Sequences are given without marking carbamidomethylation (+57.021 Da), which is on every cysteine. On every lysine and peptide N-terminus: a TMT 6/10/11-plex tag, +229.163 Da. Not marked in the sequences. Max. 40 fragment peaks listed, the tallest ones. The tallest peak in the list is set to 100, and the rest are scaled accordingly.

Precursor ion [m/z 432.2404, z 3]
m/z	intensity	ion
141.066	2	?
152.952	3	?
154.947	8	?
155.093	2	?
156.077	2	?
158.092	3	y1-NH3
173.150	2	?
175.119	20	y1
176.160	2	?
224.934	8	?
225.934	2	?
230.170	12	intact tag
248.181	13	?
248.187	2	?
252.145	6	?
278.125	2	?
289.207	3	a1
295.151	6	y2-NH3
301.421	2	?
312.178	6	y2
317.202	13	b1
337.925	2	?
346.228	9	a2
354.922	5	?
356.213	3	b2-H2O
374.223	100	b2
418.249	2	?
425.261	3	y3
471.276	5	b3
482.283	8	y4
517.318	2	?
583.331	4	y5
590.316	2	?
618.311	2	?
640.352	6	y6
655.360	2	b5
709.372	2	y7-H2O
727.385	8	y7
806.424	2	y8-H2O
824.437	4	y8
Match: SGPPSGTGLHR
Estimated confidence: high, 99%
Mods: only the fixed ones
Formula: C52[13C]4H92N17[15N]O17
Theoretical neutral mass: 1293.6992 Da
Intensity explained: 76%
Cleavages seen: 10 of 10
Source protein: Phosphatidylethanolamine-binding protein 1 (Pebp1, P70296)
Location: 109-119
Specificity: one end was not made by the enzyme
Order not shown by the fragments: none

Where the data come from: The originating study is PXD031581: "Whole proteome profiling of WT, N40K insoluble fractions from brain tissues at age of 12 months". The sample was sourced from Mus musculus. Insoluble proteome of hippocampus from 12-month-old wild-type and N40K transgenic mice (splicing-related Alzheimer's disease model) was profiled to find protein changes in insoluble fractions. Samples were TMT-multiplexed and fractionated by basic pH reverse-phase chromatography before LC-MS/MS. Experimental condition: run type: fraction series; material: hippocampus; time: 12 months of age; extract: RIPA-insoluble fraction (8 M urea, 2% SDS); tmt mix: wild type and N40K transgenic; fraction: 32. The proteins were cleaved with trypsin. Instrument = Q Exactive HF; fragmentation = HCD.